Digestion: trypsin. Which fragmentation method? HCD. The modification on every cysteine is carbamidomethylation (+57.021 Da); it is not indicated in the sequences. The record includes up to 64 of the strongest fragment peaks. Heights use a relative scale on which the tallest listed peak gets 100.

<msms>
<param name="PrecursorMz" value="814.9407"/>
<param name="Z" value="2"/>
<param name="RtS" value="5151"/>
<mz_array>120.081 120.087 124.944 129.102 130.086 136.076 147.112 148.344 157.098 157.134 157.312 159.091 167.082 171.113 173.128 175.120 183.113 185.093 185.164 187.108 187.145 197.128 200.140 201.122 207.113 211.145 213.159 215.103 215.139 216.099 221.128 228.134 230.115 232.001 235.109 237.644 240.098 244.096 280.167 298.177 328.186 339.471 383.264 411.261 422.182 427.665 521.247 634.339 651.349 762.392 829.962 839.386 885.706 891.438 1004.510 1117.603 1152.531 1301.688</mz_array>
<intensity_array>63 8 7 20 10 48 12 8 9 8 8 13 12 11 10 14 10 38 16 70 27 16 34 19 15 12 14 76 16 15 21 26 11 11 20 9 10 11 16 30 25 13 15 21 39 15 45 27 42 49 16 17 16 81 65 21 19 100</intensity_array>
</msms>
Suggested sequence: DVLPSILEQIVSCR
Confidence: 99%
Mods: only the fixed ones
Molecular formula: C70H121N19O23S
Theoretical neutral mass: 1627.8603 Da
Precursor mass error: +4.0 ppm
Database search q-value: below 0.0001
Identified fragments: y11 (1301.688), y7 (891.438), b2 (215.103), a2 (187.108), y8 (1004.510), y6 (762.392), y4 (521.247), y11(2+) (651.349), y3 (422.182), int. PS (185.093), int. LPS (298.177), y5 (634.339), b3 (328.186), int. LPSI (411.261), y9 (1117.603), int. SI (201.122), int. LPS-H2O (280.167), int. VL-CO (185.164), int. VL (213.159), y1 (175.120), int. PS-H2O (167.082), int. LP (211.145), int. SI-H2O (183.113), int. SI-CO (173.128), int. PS-CO (157.098)